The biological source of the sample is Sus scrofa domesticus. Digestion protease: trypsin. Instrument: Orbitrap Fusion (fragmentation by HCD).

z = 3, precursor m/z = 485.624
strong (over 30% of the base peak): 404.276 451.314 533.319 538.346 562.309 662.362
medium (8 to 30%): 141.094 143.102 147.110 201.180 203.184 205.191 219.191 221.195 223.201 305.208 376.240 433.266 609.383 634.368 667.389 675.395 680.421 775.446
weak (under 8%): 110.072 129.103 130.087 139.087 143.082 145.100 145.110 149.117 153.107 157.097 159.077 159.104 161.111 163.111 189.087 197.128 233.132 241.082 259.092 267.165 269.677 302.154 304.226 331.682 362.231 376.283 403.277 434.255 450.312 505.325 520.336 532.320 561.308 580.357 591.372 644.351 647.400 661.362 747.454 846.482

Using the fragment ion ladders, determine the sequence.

The 3+ precursor at m/z 485.624 corresponds to a neutral mass of 1453.850 Da.

y fragments, read from the C-terminus, starting with one water and one proton (19.018):
y1 451.314: +432.296 = K(+304.21)
y2 538.346: +87.032 = S
y3 609.383: +71.037 = A
y4 680.421: +71.038 = A
Last y ion to MH+: 774.44 = a stretch that the mass alone does not identify

b ions in order from the N-terminus, measured from a proton (1.007):
b1 404.276: +403.269 = V with the terminal +304.21
b2 533.319: +129.043 = E
b3 662.362: +129.043 = E
b4 775.446: +113.084 = L/I
b5 846.482: +71.036 = A
From the last b ion up to MH+ less water: 590.36 = a stretch that the mass alone does not identify

This spectrum was matched to (itraq8)-VEEIAASK(itraq8), which has a computed mass of 1453.860 Da. Caveat: nothing in these steps tells L from I.

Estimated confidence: secure, 99%
Peak labels: 451.31 y1, 538.35 y2, 269.68 y2++, 609.38 y3, 680.42 y4, 404.28 b1, 533.32 b2, 662.36 b3, 775.45 b4, 846.48 b5, 520.34 y2-H2O, 591.37 y3-H2O, 644.35 b3-H2O, 376.28 a1, 505.33 a2, 634.37 a3, 747.45 a4, 143.08 int(AA), 241.08 int(EE-H2O), 259.09 int(EE), 305.21 cleaved tag